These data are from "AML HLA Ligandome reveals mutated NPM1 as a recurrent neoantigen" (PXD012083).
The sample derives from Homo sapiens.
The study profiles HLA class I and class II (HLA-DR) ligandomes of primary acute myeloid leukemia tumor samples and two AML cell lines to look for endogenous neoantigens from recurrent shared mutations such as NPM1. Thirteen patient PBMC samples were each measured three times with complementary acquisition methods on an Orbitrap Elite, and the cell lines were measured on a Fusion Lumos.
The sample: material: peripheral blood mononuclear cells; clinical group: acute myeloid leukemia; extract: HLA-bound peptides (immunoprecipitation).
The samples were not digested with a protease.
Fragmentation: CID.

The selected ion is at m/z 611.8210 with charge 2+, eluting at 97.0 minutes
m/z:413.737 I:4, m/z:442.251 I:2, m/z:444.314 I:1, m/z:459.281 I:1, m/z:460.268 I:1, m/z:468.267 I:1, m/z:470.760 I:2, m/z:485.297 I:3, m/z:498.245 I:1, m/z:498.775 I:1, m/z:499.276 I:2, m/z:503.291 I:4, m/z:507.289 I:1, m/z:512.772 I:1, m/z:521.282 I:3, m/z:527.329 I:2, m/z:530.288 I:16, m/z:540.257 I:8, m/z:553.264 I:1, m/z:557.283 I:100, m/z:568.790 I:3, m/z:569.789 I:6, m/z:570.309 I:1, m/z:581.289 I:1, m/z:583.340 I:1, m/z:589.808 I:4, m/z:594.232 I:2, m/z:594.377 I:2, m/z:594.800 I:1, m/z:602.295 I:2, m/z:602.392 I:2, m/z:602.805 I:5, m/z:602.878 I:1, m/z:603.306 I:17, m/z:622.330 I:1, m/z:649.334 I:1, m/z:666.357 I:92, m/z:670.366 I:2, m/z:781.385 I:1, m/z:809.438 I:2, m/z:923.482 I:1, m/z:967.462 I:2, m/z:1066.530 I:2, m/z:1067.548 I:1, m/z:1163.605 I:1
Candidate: RVWDIRNTY (almost certain, 99%)
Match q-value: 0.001
Protein: TAF5-like RNA polymerase II p300/CBP-associated factor-associated factor 65 kDa subunit 5L (TAF5L, O75529)
Organism: Homo sapiens
Neutral mass: 1221.627 Da
Residues whose order the peaks leave open: none
Assignments:
y5 666.357
y6 781.385
y7 967.462
y8 1066.530
b3 442.251
b4 557.283
b5 670.366
b6(2+) 413.737
b7(2+) 470.760
b8(2+) 521.282
y5-17 649.334
b4-17 540.257
b6-17 809.438
b7-17 923.482
b8-17(2+) 512.772
p-17(2+) 603.306